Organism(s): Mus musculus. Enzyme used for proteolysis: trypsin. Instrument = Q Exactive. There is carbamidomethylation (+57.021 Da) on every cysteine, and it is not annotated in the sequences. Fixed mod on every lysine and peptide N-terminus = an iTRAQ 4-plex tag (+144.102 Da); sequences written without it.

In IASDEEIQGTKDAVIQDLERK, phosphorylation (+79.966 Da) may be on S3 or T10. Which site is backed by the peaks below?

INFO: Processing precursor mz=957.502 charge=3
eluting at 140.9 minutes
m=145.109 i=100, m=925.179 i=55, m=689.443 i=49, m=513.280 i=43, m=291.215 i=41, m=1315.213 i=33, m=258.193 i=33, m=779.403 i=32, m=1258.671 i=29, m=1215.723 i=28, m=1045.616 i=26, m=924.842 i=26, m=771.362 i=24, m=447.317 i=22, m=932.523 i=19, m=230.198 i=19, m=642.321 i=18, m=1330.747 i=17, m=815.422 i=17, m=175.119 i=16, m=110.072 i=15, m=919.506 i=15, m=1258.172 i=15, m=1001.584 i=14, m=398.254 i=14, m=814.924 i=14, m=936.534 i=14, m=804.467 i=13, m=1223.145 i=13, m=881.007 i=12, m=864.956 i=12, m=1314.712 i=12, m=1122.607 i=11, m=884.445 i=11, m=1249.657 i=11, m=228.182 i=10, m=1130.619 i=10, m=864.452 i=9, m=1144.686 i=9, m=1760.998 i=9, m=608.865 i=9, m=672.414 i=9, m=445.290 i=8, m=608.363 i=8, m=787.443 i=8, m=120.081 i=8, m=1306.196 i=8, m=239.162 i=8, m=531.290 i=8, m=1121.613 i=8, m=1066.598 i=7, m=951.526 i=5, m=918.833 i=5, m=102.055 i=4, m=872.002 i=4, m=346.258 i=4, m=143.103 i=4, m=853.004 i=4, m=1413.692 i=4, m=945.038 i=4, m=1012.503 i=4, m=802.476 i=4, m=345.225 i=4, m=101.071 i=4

The position is S3, as in IAS[Phospho]DEEIQGTKDAVIQDLERK. S3, not T10, is consistent with y13 2+ at 881.007, y15 2+ at 1001.584 and y17 2+ at 1130.619.

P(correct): 99%
Fragment matches:
291.22	y1
447.32	y2
689.44	y4
345.23	y4 2+
804.47	y5
932.52	y6
1045.62	y7
1144.69	y8
1215.72	y9
608.36	y9 2+
1330.75	y10
1761.00	y13
881.01	y13 2+
945.04	y14 2+
1001.58	y15 2+
1130.62	y17 2+
258.19	b1
672.41	y4-NH3
787.44	y5-NH3
872.00	y13-H2O 2+
936.53	y14-NH3 2+
1121.61	y17-H2O 2+
1258.17	y20-H3PO4 2+
398.25	b3-H3PO4
513.28	b4-H3PO4
642.32	b5-H3PO4
771.36	b6-H3PO4
884.45	b7-H3PO4
1012.50	b8-H3PO4
779.40	b12-H3PO4 2+
814.92	b13-H3PO4 2+
864.45	b14-H3PO4 2+
230.20	a1
924.84	precursor-H3PO4 3+
101.07	imm(Q)
102.06	imm(E)
145.11	cleaved tag
608.87	y9 2+ isotope
815.42	b13-H3PO4 2+ isotope
864.96	b14-H3PO4 2+ isotope
925.18	precursor-H3PO4 3+ isotope
1258.67	y20-H3PO4 2+ isotope